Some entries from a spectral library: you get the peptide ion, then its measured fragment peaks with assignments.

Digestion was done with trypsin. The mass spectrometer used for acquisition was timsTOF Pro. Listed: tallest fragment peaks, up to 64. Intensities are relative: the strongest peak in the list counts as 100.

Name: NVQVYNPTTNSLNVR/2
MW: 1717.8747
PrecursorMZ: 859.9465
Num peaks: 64
325.1485 5 b3-NH3
342.1752 44 b3
342.1855 19
373.1682 4
388.2321 6 y3
391.1949 8 QVY internal
402.1718 4
413.2575 4
425.2161 4
441.2454 35 b4
443.2484 4
493.2382 3
505.2420 9 QVYN internal
507.2492 6
558.2402 4
576.3094 8 a5
587.2823 7 b5-NH3
588.3441 8 y5
604.3055 18 b5
639.2146 3
649.3485 4
656.2927 3
668.2960 3
673.3276 7
698.8260 4
701.3209 8 b6-NH3
702.3871 7 y6
706.3248 4
718.3517 10 b6
736.3690 5
737.8202 5
762.4343 4
803.4364 20 y7
819.3207 4
829.3740 6
829.8055 4
834.4046 4
837.8224 4
850.4250 17
851.3266 4
852.4719 4
877.4818 5
904.4870 8 y8
906.4224 4
983.5185 5 y9-H2O
1001.5367 100 y9
1003.5682 7
1071.4346 4
1115.5765 67 y10
1115.6176 5
1278.6456 46 y11
1319.6443 5
1377.7100 7 y12
1378.7135 7 y12 M+1
1399.5000 6
1487.7643 11 y13-H2O
1505.7682 20 y13
1675.6301 13
1700.7358 10
1718.6472 14
1718.7561 27
1720.8651 19
1720.9532 16
1721.7897 11
How sure: 99%

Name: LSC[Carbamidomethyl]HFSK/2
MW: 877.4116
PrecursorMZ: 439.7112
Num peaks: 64
234.1426 9 y2
250.1280 7
253.0740 6
257.1376 20
270.0988 7
276.1072 29
281.0689 10
285.1328 34
294.1177 22
298.0953 31
304.1021 3
324.1436 6
336.1440 8
341.1374 3
343.1417 4 b3-H2O
354.1548 9 HFS-H2O internal
357.1316 6
363.1999 6 y3-H2O
367.1159 21 SC[Carbamidomethyl]H-H2O internal
372.1652 13 HFS internal
374.1637 4 y6-H2O^2+
381.2105 34 y3
382.1504 8
385.1264 100 SC[Carbamidomethyl]H internal
390.1749 9
395.1129 3
400.1390 3
400.1577 6
407.2006 3
428.1355 3
445.1632 31 C[Carbamidomethyl]HF internal
469.1833 3
470.2140 12 a4
473.1595 7
486.1909 5
487.1752 3
497.1568 3
498.2105 6 b4
500.2590 14 y4-H2O
504.1999 31
514.1833 12
515.1663 3
518.2714 52 y4
528.2546 3
532.1954 50 SC[Carbamidomethyl]HF internal
550.2064 8
552.2565 7
560.1892 4
566.1803 3
570.2624 3
573.2161 3
591.2303 4
601.2150 9
617.2860 5 a5
619.2264 23
637.2380 9
645.2772 4 b5
660.2824 13 y5-H2O
674.3240 5
678.2990 35 y5
712.2861 3
730.2988 6
747.3217 12 y6-H2O
765.3327 95 y6
How sure: 99%

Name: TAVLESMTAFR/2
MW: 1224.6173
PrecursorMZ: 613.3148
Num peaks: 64
242.1522 5
289.5757 8
301.1289 6
303.1215 5
306.1585 5
393.2215 6 y3
401.2056 7
404.1394 7
425.9893 6
438.5889 6
445.2806 5
451.2387 5
476.6458 7
479.7605 10
484.1838 6
494.2741 5 y4
495.2636 13
496.2802 8 b5-H2O
507.1739 6
514.2361 5
515.7372 13
517.7697 16
522.1686 5
527.3489 8
541.8140 6
543.7018 8
549.2010 7
556.6453 5
558.7073 6
559.1602 5
573.3151 5
584.1879 6
592.1935 7
619.2582 7
620.3059 5
625.3157 16 y5
626.3438 8
642.3264 6
658.7521 5
694.3344 5 y6-H2O
696.2723 5
712.3131 7
712.3419 32 y6
746.1561 5
750.2411 5
764.8241 6
773.2377 5
780.4378 5
784.4285 11
792.4251 5
796.4131 6
841.3857 100 y7
879.4951 6
882.3569 5
890.9281 5
918.3698 5
918.4411 5
936.4442 9 y8-H2O
938.3989 5
954.4722 51 y8
956.4681 11
976.5961 5
1053.5325 16 y9
1055.5365 8
How sure: 99%